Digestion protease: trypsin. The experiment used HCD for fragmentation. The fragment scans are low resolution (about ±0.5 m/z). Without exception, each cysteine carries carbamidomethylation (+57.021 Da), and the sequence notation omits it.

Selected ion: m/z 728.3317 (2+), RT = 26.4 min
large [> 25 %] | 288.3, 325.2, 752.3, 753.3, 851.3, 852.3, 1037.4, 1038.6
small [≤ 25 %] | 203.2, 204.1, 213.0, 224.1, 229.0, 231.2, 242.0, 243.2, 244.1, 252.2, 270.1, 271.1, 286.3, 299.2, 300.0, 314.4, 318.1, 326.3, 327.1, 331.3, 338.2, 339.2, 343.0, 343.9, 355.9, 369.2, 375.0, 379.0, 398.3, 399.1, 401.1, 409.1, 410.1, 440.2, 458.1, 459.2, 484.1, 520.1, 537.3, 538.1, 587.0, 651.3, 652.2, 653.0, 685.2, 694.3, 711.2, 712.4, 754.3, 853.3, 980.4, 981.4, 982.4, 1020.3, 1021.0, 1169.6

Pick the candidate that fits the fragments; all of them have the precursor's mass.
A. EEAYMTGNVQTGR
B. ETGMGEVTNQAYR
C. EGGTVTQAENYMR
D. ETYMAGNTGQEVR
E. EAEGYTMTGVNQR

B, i.e. ETGMGEVTNQAYR.

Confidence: 0.99
Peak assignments:
338.2	y2
409.1	y3
537.3	y4
651.3	y5
752.3	y6
851.3	y7
980.4	y8
1037.4	y9
231.2	b2
288.3	b3
520.1	y4-NH3
213.0	b2-H2O
270.1	b3-H2O
401.1	b4-H2O
458.1	b5-H2O
203.2	a2
410.1	y3 isotope
459.2	b5-H2O isotope